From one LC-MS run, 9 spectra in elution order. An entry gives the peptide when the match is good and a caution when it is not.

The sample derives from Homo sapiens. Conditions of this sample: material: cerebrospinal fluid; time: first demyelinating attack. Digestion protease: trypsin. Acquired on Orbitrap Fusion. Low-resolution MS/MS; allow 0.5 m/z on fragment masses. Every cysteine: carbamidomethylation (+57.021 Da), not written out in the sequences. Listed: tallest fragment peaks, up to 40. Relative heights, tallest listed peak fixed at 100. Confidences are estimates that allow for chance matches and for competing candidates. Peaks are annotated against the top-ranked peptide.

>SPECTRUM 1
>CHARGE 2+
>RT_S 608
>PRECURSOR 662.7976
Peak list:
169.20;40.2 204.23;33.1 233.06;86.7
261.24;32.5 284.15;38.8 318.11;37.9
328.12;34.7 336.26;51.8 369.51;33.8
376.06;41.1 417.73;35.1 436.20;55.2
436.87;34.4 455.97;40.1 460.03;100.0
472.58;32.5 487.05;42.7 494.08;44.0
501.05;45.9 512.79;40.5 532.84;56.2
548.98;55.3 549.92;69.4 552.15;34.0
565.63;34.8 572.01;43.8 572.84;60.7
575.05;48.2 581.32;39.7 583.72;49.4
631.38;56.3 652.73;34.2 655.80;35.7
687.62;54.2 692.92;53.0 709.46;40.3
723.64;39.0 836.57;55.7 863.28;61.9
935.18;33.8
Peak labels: 204.23 y2; 376.06 y4; 532.84 y11(2+); 261.24 b2; 233.06 a2
ID: M[Oxidation]LMAAGDKDGDGK 0.85 / something unlisted 0.15
Measured neutral mass: 1323.581 Da

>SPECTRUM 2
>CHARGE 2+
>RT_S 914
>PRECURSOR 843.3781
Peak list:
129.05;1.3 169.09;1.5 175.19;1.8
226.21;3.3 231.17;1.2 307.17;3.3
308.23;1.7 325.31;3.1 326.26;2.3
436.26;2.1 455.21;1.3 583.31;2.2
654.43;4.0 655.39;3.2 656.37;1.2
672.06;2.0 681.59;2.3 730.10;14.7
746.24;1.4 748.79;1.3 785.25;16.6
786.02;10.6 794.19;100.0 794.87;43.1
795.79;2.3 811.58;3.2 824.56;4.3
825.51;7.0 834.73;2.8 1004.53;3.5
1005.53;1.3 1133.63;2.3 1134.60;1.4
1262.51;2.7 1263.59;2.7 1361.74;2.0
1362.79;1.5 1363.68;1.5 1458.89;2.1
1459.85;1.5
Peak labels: 175.19 y1; 436.26 y3; 231.17 b2
ID: ETILCSSDKTDM[Oxidation]NR 0.90
Measured neutral mass: 1684.742 Da

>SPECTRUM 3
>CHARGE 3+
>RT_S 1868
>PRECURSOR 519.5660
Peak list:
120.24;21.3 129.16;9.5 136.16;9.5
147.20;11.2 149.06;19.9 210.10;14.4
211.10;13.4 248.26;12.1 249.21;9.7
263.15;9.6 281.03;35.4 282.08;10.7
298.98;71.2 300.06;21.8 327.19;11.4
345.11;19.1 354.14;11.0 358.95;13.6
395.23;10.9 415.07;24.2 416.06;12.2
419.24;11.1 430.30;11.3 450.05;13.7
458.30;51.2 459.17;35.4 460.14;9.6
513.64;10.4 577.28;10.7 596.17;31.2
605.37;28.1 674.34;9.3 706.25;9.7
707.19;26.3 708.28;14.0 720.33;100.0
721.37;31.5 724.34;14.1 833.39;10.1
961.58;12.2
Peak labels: 147.20 y1; 724.34 y6; 419.24 y7(2+); 605.37 b5; 720.33 b6; 833.39 b7; 129.16 y1-H2O; 577.28 y5-H2O or a5; 706.25 b12(2+) or y6-H2O; 513.64 precursor-H2O(3+); 721.37 b6+i
ID: LSEM[Oxidation]QDLEETM[Oxidation]AK 0.90
Measured neutral mass: 1555.676 Da

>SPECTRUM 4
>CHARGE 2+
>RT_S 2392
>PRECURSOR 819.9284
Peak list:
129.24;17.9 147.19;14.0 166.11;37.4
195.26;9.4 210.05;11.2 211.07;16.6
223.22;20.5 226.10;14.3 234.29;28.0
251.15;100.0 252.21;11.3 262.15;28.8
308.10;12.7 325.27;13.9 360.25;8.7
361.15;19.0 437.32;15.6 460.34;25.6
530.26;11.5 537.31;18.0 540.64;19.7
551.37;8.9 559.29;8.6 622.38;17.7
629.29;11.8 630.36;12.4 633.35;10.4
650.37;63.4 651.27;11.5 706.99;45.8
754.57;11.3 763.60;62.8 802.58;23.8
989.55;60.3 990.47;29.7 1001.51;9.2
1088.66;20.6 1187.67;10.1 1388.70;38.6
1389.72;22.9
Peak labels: 147.19 y1; 360.25 y4; 630.36 y7; 540.64 y10(2+); 460.34 b4; 559.29 b5; 129.24 y1-H2O
ID: QLAM[Oxidation]VMRYGVNGVGK 0.65 / something unlisted 0.35
Measured neutral mass: 1637.842 Da

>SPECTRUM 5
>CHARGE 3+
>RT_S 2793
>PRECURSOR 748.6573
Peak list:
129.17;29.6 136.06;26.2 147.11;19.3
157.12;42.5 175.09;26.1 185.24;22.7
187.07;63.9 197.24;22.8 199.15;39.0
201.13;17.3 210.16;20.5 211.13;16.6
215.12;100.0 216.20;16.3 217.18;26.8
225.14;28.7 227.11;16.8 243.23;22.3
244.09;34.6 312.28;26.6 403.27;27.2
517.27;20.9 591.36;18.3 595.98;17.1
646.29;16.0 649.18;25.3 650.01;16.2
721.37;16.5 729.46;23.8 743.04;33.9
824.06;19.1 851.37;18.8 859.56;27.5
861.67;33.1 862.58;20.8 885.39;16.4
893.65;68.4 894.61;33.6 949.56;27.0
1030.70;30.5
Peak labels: 175.09 y1; 591.36 y4; 893.65 y14(2+); 595.98 y14(3+); 243.23 b2; 157.12 y1-H2O; 225.14 b2-H2O; 312.28 b3-H2O; 215.12 a2; 743.04 precursor-H2O(3+); 136.06 imm. Y
ID: ELSEPTM[Oxidation]YHTGDFEEWTR 0.60 / something unlisted 0.40
Measured neutral mass: 2242.950 Da

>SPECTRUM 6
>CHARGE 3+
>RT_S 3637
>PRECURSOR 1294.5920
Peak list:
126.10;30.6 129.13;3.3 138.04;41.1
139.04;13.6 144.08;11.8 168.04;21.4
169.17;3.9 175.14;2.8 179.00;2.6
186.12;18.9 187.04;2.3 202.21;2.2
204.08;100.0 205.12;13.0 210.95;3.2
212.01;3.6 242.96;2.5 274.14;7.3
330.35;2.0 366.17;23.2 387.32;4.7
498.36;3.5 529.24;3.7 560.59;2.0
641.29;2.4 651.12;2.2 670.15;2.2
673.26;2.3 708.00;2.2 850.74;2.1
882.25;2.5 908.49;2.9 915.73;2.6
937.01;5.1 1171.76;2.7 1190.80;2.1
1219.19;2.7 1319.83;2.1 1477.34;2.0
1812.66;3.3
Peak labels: 204.08 y2; 138.04 y3(2+); 242.96 b2; 202.21 b3(2+); 129.13 y1-H2O; 186.12 y2-H2O; 1477.34 b27-H2O(2+)
ID: IECVSAETTEDCIAKIMNGEADAM[Oxidation]SLDGGFVYIAGK 0.40 / IECVSAETTEDCIAKIM[Oxidation]NGEADAMSLDGGFVYIAGK 0.20 / something unlisted 0.40
The peaks do not settle the modification site.
Measured neutral mass: 3880.754 Da

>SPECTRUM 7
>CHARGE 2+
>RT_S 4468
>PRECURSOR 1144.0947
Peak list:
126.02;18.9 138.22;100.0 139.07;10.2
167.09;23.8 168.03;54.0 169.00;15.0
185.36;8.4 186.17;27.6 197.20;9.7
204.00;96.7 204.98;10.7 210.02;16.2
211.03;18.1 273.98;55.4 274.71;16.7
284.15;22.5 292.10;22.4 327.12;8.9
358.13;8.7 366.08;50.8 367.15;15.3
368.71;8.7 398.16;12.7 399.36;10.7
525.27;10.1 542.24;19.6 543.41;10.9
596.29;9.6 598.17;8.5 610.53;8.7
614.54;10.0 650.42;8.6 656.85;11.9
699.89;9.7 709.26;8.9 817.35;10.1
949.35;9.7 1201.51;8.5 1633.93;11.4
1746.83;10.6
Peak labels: 596.29 y6; 817.35 y15(2+); 185.36 b2; 542.24 b6; 358.13 y4-H2O; 167.09 b2-H2O; 525.27 b6-NH3; 709.26 y7 or b8-NH3
ID: ALSGNVIAWAESHIEIYGGATK 0.60 / something unlisted 0.40
Measured neutral mass: 2286.175 Da

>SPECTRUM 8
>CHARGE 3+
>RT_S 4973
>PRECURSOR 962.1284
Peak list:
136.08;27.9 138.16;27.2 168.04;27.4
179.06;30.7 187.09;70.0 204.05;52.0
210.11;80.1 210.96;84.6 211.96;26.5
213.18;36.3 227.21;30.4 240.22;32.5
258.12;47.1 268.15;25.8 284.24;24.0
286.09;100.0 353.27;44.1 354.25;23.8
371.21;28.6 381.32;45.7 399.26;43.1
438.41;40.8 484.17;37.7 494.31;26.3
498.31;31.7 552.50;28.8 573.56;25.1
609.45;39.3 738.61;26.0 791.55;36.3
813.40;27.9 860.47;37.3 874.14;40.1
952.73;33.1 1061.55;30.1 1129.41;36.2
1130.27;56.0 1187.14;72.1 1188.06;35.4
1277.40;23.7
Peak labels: 138.16 y2(2+); 438.41 y3; 813.40 y6; 1277.40 y10; 1129.41 y19(2+); 1187.14 y20(2+); 187.09 b2; 286.09 b3; 399.26 b4; 268.15 b3-H2O; 381.32 b4-H2O; 494.31 b5-H2O; 258.12 a3; 371.21 a4; 136.08 imm. Y
ID: EGVLLDYSTDGGITWTLLHEMDYQK 0.90
Measured neutral mass: 2883.363 Da

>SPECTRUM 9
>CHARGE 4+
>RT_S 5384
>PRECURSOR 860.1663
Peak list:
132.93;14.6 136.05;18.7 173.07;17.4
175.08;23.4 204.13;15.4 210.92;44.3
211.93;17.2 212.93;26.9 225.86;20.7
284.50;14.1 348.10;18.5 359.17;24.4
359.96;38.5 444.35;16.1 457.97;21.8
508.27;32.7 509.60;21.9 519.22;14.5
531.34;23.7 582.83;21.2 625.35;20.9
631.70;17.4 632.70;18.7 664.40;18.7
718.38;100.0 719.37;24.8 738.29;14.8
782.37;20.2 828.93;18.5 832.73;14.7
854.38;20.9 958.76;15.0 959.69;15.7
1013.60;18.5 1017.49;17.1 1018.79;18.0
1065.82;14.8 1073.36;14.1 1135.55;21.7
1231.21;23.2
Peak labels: 175.08 y1; 210.92 y3(2+); 508.27 y4; 718.38 y6; 359.96 y6(2+); 1135.55 y10; 632.70 y11(2+); 719.37 y6+i
ID: GTGGVVTDFDGDGM[Oxidation]LDLILSHGESMAQPLSVFR 0.40 / GTGGVVTDFDGDGMLDLILSHGESM[Oxidation]AQPLSVFR 0.20 / something unlisted 0.40
The peaks do not settle the modification site.
Measured neutral mass: 3436.636 Da